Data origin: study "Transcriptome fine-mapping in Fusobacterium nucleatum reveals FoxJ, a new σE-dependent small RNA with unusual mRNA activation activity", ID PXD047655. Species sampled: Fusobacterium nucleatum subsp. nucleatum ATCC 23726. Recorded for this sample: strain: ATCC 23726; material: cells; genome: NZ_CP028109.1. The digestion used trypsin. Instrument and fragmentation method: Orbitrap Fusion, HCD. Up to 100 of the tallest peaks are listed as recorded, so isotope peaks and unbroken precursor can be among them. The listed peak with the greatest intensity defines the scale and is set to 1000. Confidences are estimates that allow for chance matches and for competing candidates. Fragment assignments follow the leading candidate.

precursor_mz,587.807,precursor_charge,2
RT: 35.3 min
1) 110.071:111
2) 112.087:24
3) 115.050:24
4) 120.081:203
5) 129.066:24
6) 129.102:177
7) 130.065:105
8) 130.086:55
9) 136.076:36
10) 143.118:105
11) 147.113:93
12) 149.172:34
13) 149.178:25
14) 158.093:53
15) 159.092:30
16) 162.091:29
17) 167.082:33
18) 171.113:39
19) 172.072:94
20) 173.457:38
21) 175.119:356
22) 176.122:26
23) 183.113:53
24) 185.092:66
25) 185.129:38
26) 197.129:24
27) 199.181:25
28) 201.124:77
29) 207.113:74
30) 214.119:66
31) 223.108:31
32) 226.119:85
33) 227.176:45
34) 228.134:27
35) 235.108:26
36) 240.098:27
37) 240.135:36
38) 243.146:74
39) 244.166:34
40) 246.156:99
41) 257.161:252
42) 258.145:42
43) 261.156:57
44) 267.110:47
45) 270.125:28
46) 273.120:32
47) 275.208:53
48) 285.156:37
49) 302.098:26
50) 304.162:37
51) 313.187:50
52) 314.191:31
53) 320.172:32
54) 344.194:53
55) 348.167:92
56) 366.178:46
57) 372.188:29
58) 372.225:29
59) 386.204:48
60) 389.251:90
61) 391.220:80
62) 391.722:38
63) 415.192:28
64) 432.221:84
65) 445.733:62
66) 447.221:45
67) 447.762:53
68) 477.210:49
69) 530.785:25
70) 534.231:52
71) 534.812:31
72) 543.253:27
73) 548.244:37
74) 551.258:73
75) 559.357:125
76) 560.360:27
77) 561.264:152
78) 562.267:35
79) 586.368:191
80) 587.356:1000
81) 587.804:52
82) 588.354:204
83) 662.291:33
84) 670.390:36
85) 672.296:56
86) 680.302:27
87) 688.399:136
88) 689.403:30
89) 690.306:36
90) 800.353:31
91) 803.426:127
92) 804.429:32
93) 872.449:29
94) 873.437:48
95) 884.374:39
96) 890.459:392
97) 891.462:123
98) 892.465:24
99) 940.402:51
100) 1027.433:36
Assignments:
147.11,y1 +K
275.21,y2 +K
389.25,y3 +N
559.36,y5 +GL
688.40,y6 +E
803.43,y7 +D
890.46,y8 +S
445.73,y8++
530.79,y10++ +GL
115.05,b2 +GG
172.07,b3 +G
285.16,b4 +L
372.19,b5 +S
129.10,y1-H2O
130.09,y1-NH3
372.23,y3-NH3
670.39,y6-H2O
872.45,y8-H2O
873.44,y8-NH3
257.16,a4
344.19,a5
587.80,parent++
228.13,int. GGL
240.14,int. GLS-H2O
258.15,int. GLS
302.10,int. DEG
560.36,y5 13C
689.40,y6 13C
804.43,y7 13C
891.46,y8 13C
892.47,y8 13C2
Peptide: GGGLSDEGLNKK - very high, 99%
Molecular formula: C48H83N15O19
Intensity explained: 32%
Bonds covered: 9 of 11
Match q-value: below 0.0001
From protein: Nicotinate-nucleotide--dimethylbenzimidazole phosphoribosyltransferase (cobT, Q8RF14)
Taxon: Fusobacterium nucleatum
Measured neutral mass: 1173.599 Da
Probable co-eluting peptide: FSSYNEGENK (2+), giving b2 235.11, y2 261.16, y4 447.22, y6 690.31, y8 940.40, y9 1027.43